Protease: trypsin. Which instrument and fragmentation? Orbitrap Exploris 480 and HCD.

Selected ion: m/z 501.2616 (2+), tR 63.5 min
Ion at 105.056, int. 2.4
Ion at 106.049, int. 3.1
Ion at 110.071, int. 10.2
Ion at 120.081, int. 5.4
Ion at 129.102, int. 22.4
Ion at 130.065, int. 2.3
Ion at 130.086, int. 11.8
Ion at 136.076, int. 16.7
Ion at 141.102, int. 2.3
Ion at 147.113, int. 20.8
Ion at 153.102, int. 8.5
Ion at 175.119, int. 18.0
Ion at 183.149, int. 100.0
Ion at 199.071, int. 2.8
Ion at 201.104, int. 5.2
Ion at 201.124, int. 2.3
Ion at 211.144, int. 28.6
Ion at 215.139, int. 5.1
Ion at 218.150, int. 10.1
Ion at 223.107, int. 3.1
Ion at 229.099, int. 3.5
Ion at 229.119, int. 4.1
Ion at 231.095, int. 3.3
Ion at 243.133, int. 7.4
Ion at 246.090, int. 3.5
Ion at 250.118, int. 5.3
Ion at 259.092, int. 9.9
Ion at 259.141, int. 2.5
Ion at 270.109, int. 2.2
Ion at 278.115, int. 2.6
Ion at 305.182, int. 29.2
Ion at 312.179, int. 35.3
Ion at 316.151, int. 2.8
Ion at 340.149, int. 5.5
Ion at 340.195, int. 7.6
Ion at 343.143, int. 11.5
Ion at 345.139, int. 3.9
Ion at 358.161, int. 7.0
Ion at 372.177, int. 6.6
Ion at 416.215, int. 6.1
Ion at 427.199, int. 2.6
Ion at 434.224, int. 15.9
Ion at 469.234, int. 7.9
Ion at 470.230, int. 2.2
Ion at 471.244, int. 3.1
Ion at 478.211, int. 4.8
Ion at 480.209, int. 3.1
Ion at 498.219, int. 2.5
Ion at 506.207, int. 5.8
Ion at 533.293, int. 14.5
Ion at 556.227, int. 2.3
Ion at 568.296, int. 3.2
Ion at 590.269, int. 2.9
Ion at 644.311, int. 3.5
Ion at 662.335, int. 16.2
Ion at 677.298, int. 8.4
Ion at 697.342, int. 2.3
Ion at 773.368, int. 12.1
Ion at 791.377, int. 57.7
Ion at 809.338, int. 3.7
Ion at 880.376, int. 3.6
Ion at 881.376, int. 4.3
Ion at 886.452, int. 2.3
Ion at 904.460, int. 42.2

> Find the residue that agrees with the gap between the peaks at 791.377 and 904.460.
The two peaks differ by 113.083; this matches leucine or isoleucine (L/I), residue mass 113.084.

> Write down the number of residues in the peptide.
It contains 9 residues.

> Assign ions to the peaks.
ion	m/z
y1 +K	147.113
y2 +A	218.150
y3 +S	305.182
y4 +E	434.224
y5 +V	533.293
y6 +E	662.335
y7 +E	791.377
y8 +L	904.460
b2 +PL	211.144
b4 +EE	469.234
b5 +V	568.296
b6 +E	697.342
y1-H2O	129.102
y1-NH3	130.086
y2-NH3	201.124
y4-H2O	416.215
y7-H2O	773.368
y8-H2O	886.452
a2	183.149
internal-LE-CO	215.139
internal-EV	229.119
internal-EE-CO	231.095
internal-LE	243.133
internal-EE	259.092
internal-VES	316.151
internal-EEV-H2O	340.149
internal-EEV	358.161
internal-LEE	372.177
internal-LEEV	471.244

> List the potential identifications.
1. PLEEVESAK (confidence 99%)

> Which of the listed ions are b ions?
b2, b4, b5 and b6.

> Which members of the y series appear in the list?
y1, y2, y3, y4, y5, y6, y7 and y8.

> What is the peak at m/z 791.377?
For m/z 791.377, the assignment is y7: the last 7 residues (EEVESAK), charge 1+.

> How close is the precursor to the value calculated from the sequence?
Calculated m/z 501.2611 implies an error of +1.0 ppm.